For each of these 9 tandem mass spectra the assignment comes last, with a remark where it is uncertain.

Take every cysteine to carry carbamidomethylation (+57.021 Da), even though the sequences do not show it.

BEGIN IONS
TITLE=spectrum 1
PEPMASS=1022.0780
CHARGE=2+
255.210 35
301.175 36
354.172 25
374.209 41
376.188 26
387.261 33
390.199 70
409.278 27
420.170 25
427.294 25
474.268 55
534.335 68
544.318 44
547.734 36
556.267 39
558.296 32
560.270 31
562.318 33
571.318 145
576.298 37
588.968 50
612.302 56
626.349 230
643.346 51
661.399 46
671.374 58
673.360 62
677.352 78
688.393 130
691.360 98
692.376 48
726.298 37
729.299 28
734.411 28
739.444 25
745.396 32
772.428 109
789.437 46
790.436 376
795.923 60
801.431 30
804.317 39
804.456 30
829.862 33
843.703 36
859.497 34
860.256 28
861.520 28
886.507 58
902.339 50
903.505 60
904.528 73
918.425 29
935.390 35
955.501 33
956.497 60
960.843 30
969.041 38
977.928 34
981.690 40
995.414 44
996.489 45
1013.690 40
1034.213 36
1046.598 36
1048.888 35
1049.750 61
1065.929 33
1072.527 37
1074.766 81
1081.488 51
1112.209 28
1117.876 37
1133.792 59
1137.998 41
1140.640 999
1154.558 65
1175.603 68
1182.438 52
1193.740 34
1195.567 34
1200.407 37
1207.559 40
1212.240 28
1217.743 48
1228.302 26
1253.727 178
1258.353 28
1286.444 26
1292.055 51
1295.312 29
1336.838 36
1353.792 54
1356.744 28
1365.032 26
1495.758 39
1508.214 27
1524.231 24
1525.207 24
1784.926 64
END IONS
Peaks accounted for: 376.188 = internal FEV; 390.199 = internal LFE; 474.268 = y4; 544.318 = b5-H2O; 562.318 = b5; 671.374 = y6-NH3; 673.360 = b6-H2O; 688.393 = y6; 691.360 = b6; 772.428 = b7-H2O; 790.436 = b7; 903.505 = b8; 1140.640 = y10; 1253.727 = y11
Proposed sequence: LTSLFEVLPQQVTIDAIR (55%); else anything else (45%)

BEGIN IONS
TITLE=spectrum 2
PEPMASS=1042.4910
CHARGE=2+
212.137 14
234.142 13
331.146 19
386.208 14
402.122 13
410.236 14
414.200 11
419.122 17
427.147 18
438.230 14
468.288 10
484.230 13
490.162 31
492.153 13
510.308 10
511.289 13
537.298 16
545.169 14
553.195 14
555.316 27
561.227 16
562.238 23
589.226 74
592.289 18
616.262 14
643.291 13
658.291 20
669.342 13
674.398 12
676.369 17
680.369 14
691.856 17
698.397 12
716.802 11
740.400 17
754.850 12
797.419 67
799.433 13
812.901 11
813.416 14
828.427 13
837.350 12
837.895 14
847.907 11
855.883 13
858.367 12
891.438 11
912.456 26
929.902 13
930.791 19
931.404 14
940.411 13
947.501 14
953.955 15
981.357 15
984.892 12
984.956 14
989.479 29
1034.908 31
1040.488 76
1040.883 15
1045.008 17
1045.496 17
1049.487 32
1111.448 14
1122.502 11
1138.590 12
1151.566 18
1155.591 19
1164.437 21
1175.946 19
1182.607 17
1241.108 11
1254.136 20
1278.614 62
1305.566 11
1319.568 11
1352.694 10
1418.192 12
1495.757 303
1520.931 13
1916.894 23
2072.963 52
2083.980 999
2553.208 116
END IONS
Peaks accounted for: 234.142 = y2; 331.146 = b3; 589.226 = b5; 740.400 = y7; 797.419 = y8; 812.901 = y15²⁺; 912.456 = y9; 1495.757 = y14; 2083.980 = prec
Proposed sequence: VACEEPPFIEN[+0.9840]GAANLHSK (80%); else anything else (20%)

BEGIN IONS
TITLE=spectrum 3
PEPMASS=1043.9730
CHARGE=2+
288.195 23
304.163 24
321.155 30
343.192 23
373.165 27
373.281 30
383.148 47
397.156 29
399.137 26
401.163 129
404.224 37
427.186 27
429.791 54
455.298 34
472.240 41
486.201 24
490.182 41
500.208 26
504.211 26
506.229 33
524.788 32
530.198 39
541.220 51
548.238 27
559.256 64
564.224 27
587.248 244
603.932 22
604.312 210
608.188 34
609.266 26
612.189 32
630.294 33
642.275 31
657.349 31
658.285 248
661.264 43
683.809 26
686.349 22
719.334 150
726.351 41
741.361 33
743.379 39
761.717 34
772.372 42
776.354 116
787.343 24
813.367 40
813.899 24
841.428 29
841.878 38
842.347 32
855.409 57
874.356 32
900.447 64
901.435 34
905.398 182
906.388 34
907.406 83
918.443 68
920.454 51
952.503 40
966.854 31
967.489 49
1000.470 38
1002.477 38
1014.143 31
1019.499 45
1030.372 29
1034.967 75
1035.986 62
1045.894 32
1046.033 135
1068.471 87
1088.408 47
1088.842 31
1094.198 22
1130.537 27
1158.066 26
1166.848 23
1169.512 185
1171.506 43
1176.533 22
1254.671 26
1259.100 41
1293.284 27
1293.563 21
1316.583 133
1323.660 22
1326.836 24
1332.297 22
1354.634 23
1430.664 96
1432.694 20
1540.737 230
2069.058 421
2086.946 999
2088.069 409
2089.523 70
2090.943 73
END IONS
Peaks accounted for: 401.163 = b4; 559.256 = a5; 587.248 = b5; 604.312 = y5; 630.294 = a6; 658.285 = b6; 719.334 = y6; 776.354 = y7; 905.398 = y8; 918.443 = b8; 1000.470 = y17²⁺; 1019.499 = b9; 1034.967 = prec-H2O²⁺; 1068.471 = y9; 1169.512 = y10; 1293.563 = b11-H2O; 1316.583 = y11; 2086.946 = prec
Proposed sequence: SPTDWALFTYEGN[+0.9840]SNDIR (95%)
Modified residues: deamidation on N13; Monoisotopic mass: 2085.9280 Da; Mass error: +1.7 ppm; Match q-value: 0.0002; Protein's organism: Homo sapiens

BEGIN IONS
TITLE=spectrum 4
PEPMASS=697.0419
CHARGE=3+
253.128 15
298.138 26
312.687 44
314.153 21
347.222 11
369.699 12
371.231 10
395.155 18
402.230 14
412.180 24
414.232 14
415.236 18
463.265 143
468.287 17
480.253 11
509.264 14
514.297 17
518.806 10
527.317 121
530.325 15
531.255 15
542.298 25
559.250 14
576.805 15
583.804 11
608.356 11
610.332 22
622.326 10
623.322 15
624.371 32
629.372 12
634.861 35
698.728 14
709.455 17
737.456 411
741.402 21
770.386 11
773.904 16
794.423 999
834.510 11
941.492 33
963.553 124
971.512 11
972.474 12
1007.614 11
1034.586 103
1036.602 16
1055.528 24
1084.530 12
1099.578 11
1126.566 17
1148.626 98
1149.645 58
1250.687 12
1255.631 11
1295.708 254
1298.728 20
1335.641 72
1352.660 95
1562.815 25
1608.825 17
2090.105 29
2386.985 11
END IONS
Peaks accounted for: 253.128 = y2; 298.138 = b3-NH3; 312.687 = b6²⁺; 412.180 = internal PEAN; 414.232 = b4; 463.265 = y4; 527.317 = b5; 542.298 = internal PSFPL; 559.250 = internal PEANF; 610.332 = y5; 624.371 = b6; 709.455 = a7; 737.456 = b7; 794.423 = y7; 834.510 = b8; 941.492 = y8; 963.553 = b9; 1034.586 = b10; 1055.528 = y9; 1126.566 = y10; 1148.626 = b11; 1255.631 = y11; 1295.708 = b12; 1335.641 = y12-NH3; 1352.660 = y12; 1562.815 = y14; 1608.825 = b15-H2O
Proposed sequence: KGEVLPLPEANFPSFPLPH (99%)
Modified residues: none; Monoisotopic mass: 2088.1044 Da; Mass error: -0.3 ppm; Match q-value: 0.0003; Protein's organism: Homo sapiens; Specificity: one end was not made by the enzyme

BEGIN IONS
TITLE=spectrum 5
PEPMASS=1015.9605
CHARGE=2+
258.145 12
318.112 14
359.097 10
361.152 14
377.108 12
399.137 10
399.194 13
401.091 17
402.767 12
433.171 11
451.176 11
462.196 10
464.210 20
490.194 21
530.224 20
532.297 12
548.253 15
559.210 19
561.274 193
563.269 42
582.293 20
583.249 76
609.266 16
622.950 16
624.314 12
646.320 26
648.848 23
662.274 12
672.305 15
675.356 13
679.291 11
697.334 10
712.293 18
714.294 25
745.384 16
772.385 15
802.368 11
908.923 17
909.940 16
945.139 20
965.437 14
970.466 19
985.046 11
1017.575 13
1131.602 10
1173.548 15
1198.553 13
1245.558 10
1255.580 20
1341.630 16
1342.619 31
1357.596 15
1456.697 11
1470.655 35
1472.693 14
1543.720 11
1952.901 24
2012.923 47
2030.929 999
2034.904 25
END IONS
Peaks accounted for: 258.145 = y2-H2O; 359.097 = b3-H2O; 377.108 = b3; 464.210 = y4; 490.194 = b4; 559.210 = b5-H2O; 561.274 = y5; 672.305 = b6-H2O; 745.384 = y7; 965.437 = y17²⁺; 1341.630 = y12; 1357.596 = b12; 1470.655 = b13
Proposed sequence: TDCLSLPSFENAIPMGEK with a sodium ion in place of a proton (+21.982 Da) (unlocalised) (40%); else anything else (60%)

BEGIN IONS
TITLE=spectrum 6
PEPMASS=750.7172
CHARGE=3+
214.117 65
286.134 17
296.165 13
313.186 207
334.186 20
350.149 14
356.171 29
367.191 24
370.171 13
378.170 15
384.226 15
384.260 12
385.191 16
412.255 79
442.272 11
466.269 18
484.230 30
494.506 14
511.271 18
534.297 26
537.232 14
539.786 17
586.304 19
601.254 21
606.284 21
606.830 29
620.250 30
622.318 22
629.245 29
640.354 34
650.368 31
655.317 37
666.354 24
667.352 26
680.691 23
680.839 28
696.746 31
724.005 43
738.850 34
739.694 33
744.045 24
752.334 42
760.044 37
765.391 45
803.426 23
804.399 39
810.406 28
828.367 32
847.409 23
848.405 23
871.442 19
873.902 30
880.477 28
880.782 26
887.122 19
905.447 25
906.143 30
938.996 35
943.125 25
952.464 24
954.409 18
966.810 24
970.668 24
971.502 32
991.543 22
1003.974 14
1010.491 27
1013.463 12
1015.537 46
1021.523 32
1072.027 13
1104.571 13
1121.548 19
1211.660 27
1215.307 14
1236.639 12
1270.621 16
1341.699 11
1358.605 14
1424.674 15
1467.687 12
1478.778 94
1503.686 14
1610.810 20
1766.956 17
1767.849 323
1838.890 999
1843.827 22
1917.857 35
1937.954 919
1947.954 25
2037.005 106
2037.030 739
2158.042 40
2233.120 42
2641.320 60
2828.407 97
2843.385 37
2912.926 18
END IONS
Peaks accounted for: 214.117 = b2; 296.165 = b3-NH3; 313.186 = b3; 334.186 = internal PVH; 384.260 = a4; 412.255 = b4; 466.269 = b5-NH3; 650.368 = y5; 765.391 = y6; 804.399 = y14²⁺; 1010.491 = y18-NH3²⁺; 1015.537 = y8; 1211.660 = y10; 1478.778 = y13; 1767.849 = y15; 1838.890 = y16; 1937.954 = y17; 2037.030 = y18
Proposed sequence: NVVVACEN[-17.0265]GLPVHLDQSIFR (70%); else anything else (30%)

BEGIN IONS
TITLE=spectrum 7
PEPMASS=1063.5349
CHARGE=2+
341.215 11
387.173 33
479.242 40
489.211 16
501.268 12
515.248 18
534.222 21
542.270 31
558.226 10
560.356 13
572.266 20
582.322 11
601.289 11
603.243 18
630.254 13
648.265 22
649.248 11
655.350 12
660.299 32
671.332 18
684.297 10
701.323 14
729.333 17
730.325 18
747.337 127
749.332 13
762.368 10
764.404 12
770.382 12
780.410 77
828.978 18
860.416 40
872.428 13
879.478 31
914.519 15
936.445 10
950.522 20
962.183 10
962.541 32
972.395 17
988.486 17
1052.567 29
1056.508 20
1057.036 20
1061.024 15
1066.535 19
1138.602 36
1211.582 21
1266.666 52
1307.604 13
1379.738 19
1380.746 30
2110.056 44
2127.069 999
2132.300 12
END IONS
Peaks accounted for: 341.215 = internal VIQ; 387.173 = b4-H2O; 479.242 = y5; 534.222 = b5; 630.254 = b6-H2O; 648.265 = b6; 729.333 = b7-H2O; 747.337 = b7; 780.410 = y8; 860.416 = b8; 879.478 = y9; 950.522 = y10; 988.486 = b9; 1138.602 = y12; 1266.666 = y13; 1379.738 = y14; 1380.746 = y14 M+1
Proposed sequence: SMVSENVIQSTAVTTVSSGTK (90%)
Modified residues: none; Monoisotopic mass: 2125.0573 Da; Mass error: -0.9 ppm; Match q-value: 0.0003; Protein's organism: Homo sapiens; Specificity: one end was not made by the enzyme

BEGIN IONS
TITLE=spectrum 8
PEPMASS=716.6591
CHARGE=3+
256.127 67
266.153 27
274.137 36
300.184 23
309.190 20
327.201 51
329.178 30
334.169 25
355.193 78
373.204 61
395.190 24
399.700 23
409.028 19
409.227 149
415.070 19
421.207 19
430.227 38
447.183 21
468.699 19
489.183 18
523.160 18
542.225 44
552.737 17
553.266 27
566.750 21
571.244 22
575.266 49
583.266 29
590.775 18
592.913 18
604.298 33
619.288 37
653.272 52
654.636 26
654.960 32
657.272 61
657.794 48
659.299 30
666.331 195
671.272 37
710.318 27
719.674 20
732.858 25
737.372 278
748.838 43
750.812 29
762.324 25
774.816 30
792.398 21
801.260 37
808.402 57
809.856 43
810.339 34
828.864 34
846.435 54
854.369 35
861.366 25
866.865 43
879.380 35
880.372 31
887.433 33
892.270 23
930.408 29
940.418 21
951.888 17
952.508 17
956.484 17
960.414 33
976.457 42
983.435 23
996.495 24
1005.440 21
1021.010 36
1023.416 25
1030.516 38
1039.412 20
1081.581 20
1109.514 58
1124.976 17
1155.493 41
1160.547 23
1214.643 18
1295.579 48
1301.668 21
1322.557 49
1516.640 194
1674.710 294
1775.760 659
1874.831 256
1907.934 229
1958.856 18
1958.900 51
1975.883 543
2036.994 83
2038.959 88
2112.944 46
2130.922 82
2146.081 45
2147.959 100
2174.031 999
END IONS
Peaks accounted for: -
Proposed sequence: unassigned

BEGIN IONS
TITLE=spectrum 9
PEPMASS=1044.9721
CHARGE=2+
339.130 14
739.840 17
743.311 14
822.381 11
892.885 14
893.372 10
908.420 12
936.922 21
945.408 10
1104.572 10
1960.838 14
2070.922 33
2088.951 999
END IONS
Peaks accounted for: 739.840 = y14-H2O²⁺; 822.381 = y15²⁺; 892.885 = b17²⁺; 908.420 = y8; 936.922 = y18²⁺; 945.408 = b10
Proposed sequence: SEASAFGASHHVAYFEASAK plus a sodium ion in place of a proton (+21.982 Da), site not determined (40%); else anything else (60%)

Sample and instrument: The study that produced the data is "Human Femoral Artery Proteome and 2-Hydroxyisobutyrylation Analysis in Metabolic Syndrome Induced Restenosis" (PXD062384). This one is from Homo sapiens. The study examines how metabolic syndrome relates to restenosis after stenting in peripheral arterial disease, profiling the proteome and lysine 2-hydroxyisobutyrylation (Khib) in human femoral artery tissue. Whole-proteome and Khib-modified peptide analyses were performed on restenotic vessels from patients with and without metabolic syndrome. The protease used was trypsin. Instrument of acquisition: timsTOF Pro. Note that fragments of known charge are reported as if singly charged.